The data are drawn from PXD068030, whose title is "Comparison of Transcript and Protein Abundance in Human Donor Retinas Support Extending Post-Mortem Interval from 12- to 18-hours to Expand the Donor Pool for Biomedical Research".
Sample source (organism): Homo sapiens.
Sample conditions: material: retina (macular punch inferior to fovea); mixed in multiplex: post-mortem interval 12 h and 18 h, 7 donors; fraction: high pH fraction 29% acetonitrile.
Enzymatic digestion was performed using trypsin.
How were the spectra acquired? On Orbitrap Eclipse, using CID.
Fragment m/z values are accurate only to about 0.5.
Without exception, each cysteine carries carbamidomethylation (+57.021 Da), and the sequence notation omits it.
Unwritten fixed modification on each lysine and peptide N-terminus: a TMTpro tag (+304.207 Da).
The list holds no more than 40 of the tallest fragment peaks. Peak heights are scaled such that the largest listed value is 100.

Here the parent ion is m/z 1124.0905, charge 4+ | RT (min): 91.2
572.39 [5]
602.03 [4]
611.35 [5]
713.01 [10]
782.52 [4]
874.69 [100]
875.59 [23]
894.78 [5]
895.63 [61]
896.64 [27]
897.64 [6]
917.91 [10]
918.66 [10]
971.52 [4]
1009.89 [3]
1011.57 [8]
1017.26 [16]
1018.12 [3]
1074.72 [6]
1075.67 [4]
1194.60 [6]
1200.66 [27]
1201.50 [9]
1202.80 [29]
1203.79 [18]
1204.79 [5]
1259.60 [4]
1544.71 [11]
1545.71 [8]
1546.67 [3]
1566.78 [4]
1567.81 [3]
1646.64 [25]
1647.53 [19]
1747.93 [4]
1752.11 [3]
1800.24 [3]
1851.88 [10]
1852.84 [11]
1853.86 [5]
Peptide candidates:
1) APVPLLPPLPPPPPEPESSEDPTSPPEPQDLSSSVCK	highly likely, 90%
Molecular formula: C189[13C]14H320N42[15N]4O65S; Monoisotopic mass: 4492.3220 Da; Error: +2.4 ppm; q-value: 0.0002; Taxon: Homo sapiens; Neutral mass: 4492.333 Da; Residues whose order the peaks leave open: A1-V3, P4-L5, P7-L9, P10-E20, P22-T23, P25-E27, P28-L31, S32-V35, C36-K37
Peak labels:
| m/z | ion |
|---|---|
| 572.39 | b3 |
| 602.03 | b9²⁺ |
| 611.35 | y2 |
| 713.01 | y10²⁺ |
| 782.52 | b5 |
| 874.69 | y13²⁺ |
| 895.63 | b6 |
| 896.64 | b6 13C |
| 917.91 | y14²⁺ |
| 971.52 | y6 |
| 1017.26 | y16²⁺ |
| 1074.72 | y17²⁺ |
| 1202.80 | b9 |
| 1203.79 | b9 13C |
| 1646.64 | y28²⁺ |
| 1747.93 | y13 |
| 1800.24 | y31²⁺ |